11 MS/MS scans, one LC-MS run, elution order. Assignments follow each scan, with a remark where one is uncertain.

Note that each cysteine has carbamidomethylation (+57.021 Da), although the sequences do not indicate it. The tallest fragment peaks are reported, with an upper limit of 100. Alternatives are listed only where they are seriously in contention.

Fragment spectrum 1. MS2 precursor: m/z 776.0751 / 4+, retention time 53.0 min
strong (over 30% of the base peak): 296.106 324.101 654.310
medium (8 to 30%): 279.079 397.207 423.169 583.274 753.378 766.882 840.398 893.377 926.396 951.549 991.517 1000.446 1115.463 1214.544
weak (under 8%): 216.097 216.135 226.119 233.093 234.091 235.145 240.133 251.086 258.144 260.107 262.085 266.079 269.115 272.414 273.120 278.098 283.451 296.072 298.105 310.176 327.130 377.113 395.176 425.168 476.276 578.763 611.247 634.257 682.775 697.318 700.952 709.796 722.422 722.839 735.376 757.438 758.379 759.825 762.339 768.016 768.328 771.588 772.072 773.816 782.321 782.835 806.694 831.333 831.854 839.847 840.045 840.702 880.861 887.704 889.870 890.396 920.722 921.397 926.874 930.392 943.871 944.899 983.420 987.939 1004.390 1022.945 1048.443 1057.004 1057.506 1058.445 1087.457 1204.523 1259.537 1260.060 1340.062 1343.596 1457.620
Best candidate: CYVCTDEKANCNKNEVDCSVAGESYK as its M+1 isotope
Confidence in the match: very strong, 99%
Explained peaks: internal CT-CO 234.091, internal EK-H2O 240.133, internal EK 258.144, internal VC 260.107, internal CT 262.085, a2 296.106, y2 310.176, b2 324.101, internal CTD 377.113, a3 395.176, y3 397.207, b3 423.169, y5 583.274, y6 654.310, b17+++ 700.952, y7-H2O 735.376, y7 753.378, y20+++ 768.016, y22+++ 840.045, y8 840.398, y23+++ 893.377, y16-H2O++ 921.397, y24+++ 926.396, y16++ 930.392, b15++ 943.871, y9-NH3 983.420, y9 1000.446, y18++ 1022.945, y10 1115.463, y11 1214.544, y22++ 1259.537, y12 1343.596, y13 1457.620

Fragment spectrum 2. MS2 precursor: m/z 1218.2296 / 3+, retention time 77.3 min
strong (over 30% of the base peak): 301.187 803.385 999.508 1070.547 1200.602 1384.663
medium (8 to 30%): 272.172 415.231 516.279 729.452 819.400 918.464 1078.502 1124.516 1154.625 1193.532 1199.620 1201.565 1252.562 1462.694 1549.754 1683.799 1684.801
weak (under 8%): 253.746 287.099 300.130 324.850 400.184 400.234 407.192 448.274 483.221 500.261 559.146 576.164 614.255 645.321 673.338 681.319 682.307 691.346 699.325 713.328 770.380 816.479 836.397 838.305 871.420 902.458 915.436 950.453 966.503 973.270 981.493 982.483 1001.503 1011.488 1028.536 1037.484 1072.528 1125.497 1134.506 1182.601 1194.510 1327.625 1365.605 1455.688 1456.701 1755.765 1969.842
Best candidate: YKDGNLQVCN(deam)GNEYVNVGGNAGQEAPVGTETNPGK as its M+1 isotope
Confidence in the match: strong, 90%
Explained peaks: internal DGN 287.099, internal GGNA 300.130, y3 301.187, internal DGNL 400.184, b3 407.192, y4 415.231, y10++ 500.261, y5 516.279, y6 645.321, b6-H2O 673.338, b6 691.346, y8 803.385, b7 819.400, y9 902.458, b8 918.464, y10-H2O 981.493, y10-NH3 982.483, y10 999.508, y11 1070.547, b9 1078.502, b21-H2O++ 1125.497, b21++ 1134.506, b10 1193.532, y24++ 1201.565, y13 1327.625, y14 1384.663, y15 1455.688, y15 iso1 1456.701, y18 1683.799, y18 iso1 1684.801, b15 1755.765

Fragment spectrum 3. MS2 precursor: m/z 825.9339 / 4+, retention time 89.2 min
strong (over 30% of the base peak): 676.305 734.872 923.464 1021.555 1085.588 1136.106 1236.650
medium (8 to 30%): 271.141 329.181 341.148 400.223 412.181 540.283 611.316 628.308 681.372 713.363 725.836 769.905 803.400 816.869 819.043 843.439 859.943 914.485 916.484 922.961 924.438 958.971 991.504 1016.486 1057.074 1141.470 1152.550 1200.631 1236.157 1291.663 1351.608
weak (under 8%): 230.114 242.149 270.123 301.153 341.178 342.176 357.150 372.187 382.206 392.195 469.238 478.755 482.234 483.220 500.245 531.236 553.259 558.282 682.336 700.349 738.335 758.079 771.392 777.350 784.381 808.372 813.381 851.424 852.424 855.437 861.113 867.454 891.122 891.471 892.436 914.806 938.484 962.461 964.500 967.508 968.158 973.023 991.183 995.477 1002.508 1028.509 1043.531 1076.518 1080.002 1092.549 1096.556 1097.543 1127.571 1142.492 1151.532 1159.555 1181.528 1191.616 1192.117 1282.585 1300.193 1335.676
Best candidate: SLQASAAAQAETGAPLIIHPGRDESAPEEIIR as its M+2 isotope
Confidence in the match: very strong, 99%
Explained peaks: internal ASA 230.114, internal LQ 242.149, internal AAQ 271.141, b3 329.181, internal AAAQ 342.176, b4-H2O 382.206, b4 400.223, b5-H2O 469.238, b6-H2O 540.283, b6 558.282, y16+++ 611.316, y18+++ 681.372, b8 700.349, y13++ 734.872, y14++ 803.400, y15-NH3++ 851.424, y15++ 859.943, y8 914.485, y16++ 916.484, b20++ 964.500, y17++ 973.023, y18++ 1021.555, b11 1028.509, y9 1043.531, y19++ 1057.074, y20++ 1085.588, y21++ 1136.106, y22-H2O++ 1191.616, y22-NH3++ 1192.117, y22++ 1200.631, y23++ 1236.157, b25++ 1236.650, y24-NH3++ 1291.663, y24++ 1300.193, y25++ 1335.676

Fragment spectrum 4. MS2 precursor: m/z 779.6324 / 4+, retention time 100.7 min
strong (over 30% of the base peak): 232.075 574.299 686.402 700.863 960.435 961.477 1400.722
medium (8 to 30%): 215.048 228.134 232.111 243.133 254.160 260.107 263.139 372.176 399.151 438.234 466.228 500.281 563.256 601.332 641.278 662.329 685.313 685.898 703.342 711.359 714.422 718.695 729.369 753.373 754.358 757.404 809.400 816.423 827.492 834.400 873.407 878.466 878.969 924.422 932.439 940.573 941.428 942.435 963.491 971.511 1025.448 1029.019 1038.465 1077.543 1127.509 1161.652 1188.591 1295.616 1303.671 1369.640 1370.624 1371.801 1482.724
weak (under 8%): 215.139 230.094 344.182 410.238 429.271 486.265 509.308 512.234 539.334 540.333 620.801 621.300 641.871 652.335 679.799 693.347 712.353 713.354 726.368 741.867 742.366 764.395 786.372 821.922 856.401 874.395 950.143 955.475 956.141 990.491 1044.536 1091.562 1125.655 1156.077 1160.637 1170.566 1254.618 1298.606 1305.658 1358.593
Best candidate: ACPRPGFSSPDGELELPPDKFIEPSGWK as its M+2 isotope
Confidence in the match: very strong, 99%
Explained peaks: b2 232.075, internal ELE 372.176, internal PDGE 399.151, internal PPDK 438.234, internal PDGEL 512.234, y5 574.299, internal PDKFI 601.332, b6-H2O 621.300, internal PDGELE 641.278, y11++ 652.335, b13++ 679.799, y12++ 700.863, y6 703.342, y19+++ 718.695, y13++ 757.404, b7 786.372, y7 816.423, y14++ 821.922, b8 873.407, y15++ 878.466, y15++ iso1 878.969, a9 932.439, b9-H2O 942.435, b9 960.435, y26+++ 961.477, y8 963.491, y17++ 971.511, y18++ 1029.019, y19++ 1077.543, y21-NH3++ 1156.077, y10-H2O 1188.591, y11 1303.671, b13 1358.593, y12 1400.722

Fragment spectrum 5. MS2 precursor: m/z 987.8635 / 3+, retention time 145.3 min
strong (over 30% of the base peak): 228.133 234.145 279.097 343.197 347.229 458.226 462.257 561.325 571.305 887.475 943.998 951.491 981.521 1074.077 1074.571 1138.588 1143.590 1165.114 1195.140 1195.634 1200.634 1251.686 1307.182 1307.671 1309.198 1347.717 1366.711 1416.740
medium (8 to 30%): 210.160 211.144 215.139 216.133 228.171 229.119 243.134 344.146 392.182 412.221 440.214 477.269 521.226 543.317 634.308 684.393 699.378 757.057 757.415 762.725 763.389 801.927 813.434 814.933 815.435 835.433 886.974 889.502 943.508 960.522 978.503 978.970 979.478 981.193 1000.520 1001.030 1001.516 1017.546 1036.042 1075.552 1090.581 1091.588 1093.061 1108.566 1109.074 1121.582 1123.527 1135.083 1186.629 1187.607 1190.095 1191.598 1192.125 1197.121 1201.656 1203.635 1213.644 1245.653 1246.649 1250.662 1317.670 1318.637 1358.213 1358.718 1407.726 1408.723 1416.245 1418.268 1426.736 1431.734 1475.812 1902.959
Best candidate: KVDDLLENFLGIRDEELANTLVDLSK as its M+2 isotope
Confidence in the match: very strong, 99%
Explained peaks: b2-H2O 210.160, b2-NH3 211.144, internal TL 215.139, y2-H2O 216.133, b2 228.171, internal DL 229.119, y2 234.145, internal LE 243.134, b3 343.197, internal DDL 344.146, y3 347.229, b4-H2O 440.214, b4 458.226, y4 462.257, y5-H2O 543.317, y5 561.325, b5 571.305, b6 684.393, b13++ 757.415, y14++ 801.927, b7 813.434, b14++ 814.933, b14++ iso1 815.435, y16++ 886.974, y16++ iso1 887.475, y8 889.502, y17++ 943.508, y9 960.522, parent-H2O+++ 981.193, parent-NH3+++ 981.521, b17++ 1000.520, b17++ iso1 1001.030, b18++ 1036.042, y19++ 1074.077, y19++ iso1 1074.571, b19++ 1093.061, b20-NH3++ 1135.083, y20++ 1138.588, b20++ 1143.590, y21-NH3++ 1186.629, b10 1187.607, b21-NH3++ 1191.598, y21++ 1195.140, y21++ iso1 1195.634, y22++ 1251.686, b23++ 1307.182, y23++ 1309.198, y24-NH3++ 1358.213, y24-NH3++ iso1 1358.718, y24++ 1366.711, y25-NH3++ 1407.726, y25++ 1416.245, y25++ iso1 1416.740

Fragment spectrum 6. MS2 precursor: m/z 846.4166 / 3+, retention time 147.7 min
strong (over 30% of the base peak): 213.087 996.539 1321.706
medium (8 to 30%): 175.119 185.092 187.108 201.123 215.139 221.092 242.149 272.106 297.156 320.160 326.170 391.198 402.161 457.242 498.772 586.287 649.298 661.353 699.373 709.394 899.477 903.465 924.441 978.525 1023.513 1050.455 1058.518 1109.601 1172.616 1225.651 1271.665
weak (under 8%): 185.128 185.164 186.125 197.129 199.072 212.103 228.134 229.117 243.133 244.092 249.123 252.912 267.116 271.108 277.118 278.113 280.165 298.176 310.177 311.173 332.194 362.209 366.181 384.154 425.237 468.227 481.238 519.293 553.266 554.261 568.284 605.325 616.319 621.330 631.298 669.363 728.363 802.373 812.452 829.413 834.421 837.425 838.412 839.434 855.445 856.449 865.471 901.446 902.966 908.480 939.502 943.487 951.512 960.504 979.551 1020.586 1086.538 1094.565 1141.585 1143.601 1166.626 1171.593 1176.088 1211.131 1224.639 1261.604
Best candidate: GTMYTIGDQTFPDLPSIIEFYK as its M+1 isotope
Confidence in the match: strong, 90%
Explained peaks: b3-H2O 272.106, internal LPS-H2O 280.165, internal LPS 298.176, y2 310.177, internal PDL 326.170, internal GDQT 402.161, y3 457.242, y8++ 498.772, internal IEFY 553.266, y4-H2O 568.284, y4 586.287, b6-H2O 649.298, y11++ 661.353, y5 699.373, y6 812.452, y7 899.477, y8-H2O 978.525, y8 996.539, b10-H2O 1050.455, y10 1224.639, y10 iso1 1225.651, y11 1321.706

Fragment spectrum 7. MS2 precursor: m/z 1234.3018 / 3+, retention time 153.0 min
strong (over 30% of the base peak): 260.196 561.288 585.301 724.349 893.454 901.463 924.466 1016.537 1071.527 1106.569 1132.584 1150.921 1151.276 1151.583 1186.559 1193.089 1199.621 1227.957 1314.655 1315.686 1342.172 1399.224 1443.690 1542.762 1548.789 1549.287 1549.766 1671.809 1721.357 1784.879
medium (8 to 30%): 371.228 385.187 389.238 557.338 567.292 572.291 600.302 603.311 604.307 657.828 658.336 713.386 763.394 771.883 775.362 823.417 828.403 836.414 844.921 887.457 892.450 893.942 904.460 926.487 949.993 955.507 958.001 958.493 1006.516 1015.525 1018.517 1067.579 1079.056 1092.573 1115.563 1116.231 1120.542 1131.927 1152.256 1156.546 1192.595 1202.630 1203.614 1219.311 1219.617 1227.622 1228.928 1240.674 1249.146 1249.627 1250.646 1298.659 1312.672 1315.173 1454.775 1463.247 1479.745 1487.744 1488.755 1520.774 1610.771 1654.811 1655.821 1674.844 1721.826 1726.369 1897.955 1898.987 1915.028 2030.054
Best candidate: TFGPTVGDKLWLGDSNLLIEVEKDFTVYGDELK as its M+2 isotope
Confidence in the match: very strong, 99%
Explained peaks: y2 260.196, y3-H2O 371.228, b4-H2O 385.187, y3 389.238, y5 561.288, b6-H2O 585.301, b6 603.311, y11++ 657.828, y11++ iso1 658.336, y6 724.349, y13++ 771.883, b8 775.362, y7 823.417, y14++ 836.414, b16++ 844.921, b17-H2O++ 892.450, b17++ 901.463, y8 924.466, b18++ 958.001, b10 1016.537, y9 1071.527, b20++ 1079.056, y19++ 1106.569, y31+++ 1150.921, y10 1186.559, y21++ 1192.595, y21++ iso1 1193.089, b11 1202.630, parent-H2O+++ 1227.622, parent-NH3+++ 1227.957, y22++ 1249.146, b12-NH3 1298.659, y11 1314.655, b12 1315.686, y23++ 1342.172, y12 1443.690, b27-NH3++ 1479.745, b14 1487.744, b14 iso1 1488.755, y13 1542.762, y27++ 1548.789, y27++ iso1 1549.287, b30++ 1655.821, y14 1671.809, y15 1784.879, y16 1897.955

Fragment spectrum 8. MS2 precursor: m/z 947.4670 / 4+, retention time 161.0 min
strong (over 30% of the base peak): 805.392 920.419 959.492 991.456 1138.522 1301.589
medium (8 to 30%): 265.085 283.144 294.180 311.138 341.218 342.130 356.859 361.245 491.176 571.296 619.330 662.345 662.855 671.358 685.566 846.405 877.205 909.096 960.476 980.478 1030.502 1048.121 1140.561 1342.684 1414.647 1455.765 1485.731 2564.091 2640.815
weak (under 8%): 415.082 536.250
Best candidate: IKPYDDLN(deam)PITALIVNEETCAIYFADGEEETLK as its M+1 isotope
Confidence in the match: moderate, 80%
Also possible: IKPYDDLNPITALIVNEETCAIYFADGEEETLK as its M+2 isotope (very weak, 5%)
Either deamidation, or the instrument picked a heavier isotope.
Explained peaks for the leading candidate: internal YF-CO 283.144, internal YF 311.138, y3 361.245, internal PYDD 491.176, y5 619.330, y7 805.392, y8 920.419, b8 960.476, y9 991.456, y10 1138.522, y11 1301.589, b12 1342.684, b13 1455.765

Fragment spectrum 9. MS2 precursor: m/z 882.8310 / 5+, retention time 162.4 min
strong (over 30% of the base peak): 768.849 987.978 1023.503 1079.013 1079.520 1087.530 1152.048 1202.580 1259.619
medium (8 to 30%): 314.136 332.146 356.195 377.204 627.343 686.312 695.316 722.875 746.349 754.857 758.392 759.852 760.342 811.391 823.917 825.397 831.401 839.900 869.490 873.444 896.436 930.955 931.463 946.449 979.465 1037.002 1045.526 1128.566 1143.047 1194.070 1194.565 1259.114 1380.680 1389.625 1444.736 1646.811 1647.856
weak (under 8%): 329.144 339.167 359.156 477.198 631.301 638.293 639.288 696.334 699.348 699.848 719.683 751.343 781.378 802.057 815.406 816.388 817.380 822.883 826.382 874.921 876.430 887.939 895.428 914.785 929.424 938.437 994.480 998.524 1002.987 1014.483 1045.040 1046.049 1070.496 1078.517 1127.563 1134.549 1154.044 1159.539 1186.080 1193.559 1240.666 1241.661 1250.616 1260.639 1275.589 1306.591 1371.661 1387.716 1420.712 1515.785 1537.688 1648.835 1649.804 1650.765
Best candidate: TETYGLSAHSVENFLNQLTEQANDVMAGFLEENKHLTEK as its M+2 isotope
Confidence in the match: very strong, 98%
Explained peaks: b3-H2O 314.136, internal EQA 329.144, b3 332.146, internal LNQ 356.195, internal TEQ 359.156, y3 377.204, b4-H2O 477.198, y5 627.343, b12++ 638.293, b13-H2O++ 686.312, b13++ 695.316, y12++ 722.875, y13++ 758.392, b14-H2O++ 759.852, b14-NH3++ 760.342, b14++ 768.849, y21+++ 802.057, y14-NH3++ 815.406, b15-H2O++ 816.388, y14++ 823.917, b15++ 825.397, y7 869.490, y15++ 873.444, y16++ 930.955, y16++ iso1 931.463, b17++ 946.449, y17-NH3++ 979.465, y17++ 987.978, b18-NH3++ 994.480, y8 998.524, b18++ 1002.987, y18-H2O++ 1014.483, y18++ 1023.503, y19-H2O++ 1078.517, y19-NH3++ 1079.013, y19-NH3++ iso1 1079.520, y19++ 1087.530, y9 1127.563, y9 iso1 1128.566, y20-H2O++ 1143.047, y20++ 1152.048, y21-H2O++ 1193.559, y21-NH3++ 1194.070, y21-NH3++ iso1 1194.565, y21++ 1202.580, y10 1240.666, y10 iso1 1241.661, y22-NH3++ 1250.616, y22++ 1259.114, y22++ iso1 1259.619, b12 1275.589, y24-NH3++ 1371.661, y11 1387.716, b13 1389.625, y12 1444.736, y13 1515.785, y14 1646.811, b15 1649.804

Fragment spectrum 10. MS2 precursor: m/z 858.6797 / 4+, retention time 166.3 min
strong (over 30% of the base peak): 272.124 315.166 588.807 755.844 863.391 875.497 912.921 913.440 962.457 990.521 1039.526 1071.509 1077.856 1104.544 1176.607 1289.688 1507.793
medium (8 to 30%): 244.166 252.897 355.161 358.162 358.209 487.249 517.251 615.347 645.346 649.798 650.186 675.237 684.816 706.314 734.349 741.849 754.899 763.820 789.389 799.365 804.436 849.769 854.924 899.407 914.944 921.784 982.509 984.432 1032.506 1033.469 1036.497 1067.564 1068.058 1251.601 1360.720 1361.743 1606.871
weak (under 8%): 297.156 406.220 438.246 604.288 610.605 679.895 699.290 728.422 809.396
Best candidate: AKDPQESEFHQAVEEVVFAIWDFLKENPK as its M+1 isotope
Confidence in the match: very strong, 99%
Explained peaks: y2 244.166, b3-H2O 297.156, b3 315.166, internal PQE 355.161, internal VEE 358.162, y3 358.209, y7++ 438.246, y4 487.249, y9++ 588.807, y5 615.347, y10++ 645.346, b12++ 684.816, y6 728.422, b13++ 734.349, b15++ 863.391, y7 875.497, b16++ 912.921, b17++ 962.457, y16++ 982.509, y8 990.521, y26+++ 1039.526, y18++ 1067.564, y18++ iso1 1068.058, b19++ 1071.509, y27+++ 1077.856, y9 1176.607, y10 1289.688, y11 1360.720, y12 1507.793, y13 1606.871

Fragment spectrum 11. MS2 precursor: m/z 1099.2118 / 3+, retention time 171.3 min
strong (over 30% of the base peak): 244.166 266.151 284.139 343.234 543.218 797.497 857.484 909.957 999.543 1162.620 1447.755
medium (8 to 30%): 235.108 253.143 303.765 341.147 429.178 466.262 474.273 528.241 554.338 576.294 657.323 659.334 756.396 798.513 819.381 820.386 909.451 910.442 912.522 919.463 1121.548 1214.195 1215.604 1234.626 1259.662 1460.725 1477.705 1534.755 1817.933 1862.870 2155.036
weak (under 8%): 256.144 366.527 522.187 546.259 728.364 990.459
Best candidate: DFPSVIGYELINEPWSGDIYSDPLLMVPK as its M+1 isotope
Confidence in the match: strong, 95%
Also possible: DFPSVIGYELIN(deam)EPWSGDIYSDPLLMVPK (very weak, 5%)
Either deamidation, or the instrument picked a heavier isotope.
Explained peaks for the leading candidate: a2 235.108, y2 244.166, internal PW-CO 256.144, internal PW 284.139, internal NEP 341.147, y3 343.234, b4-H2O 429.178, y4 474.273, b5-H2O 528.241, internal PWSGD 543.218, b5 546.259, internal PLLMV 554.338, b6 659.334, y7 797.497, y16++ 909.451, y16++ iso1 909.957, y8 912.522, b9-H2O 990.459, y9 999.543, b10 1121.548, y10 1162.620, b11 1234.626, y13 1447.755, b13 1477.705, y14 1534.755, y16 1817.933

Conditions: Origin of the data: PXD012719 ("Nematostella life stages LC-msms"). The sample originates from Nematostella vectensis. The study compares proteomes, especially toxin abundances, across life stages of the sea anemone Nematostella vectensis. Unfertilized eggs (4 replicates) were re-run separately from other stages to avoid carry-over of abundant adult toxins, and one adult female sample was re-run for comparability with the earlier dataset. The digest was prepared with trypsin. Spectra were acquired by HCD fragmentation; the instrument was Q Exactive.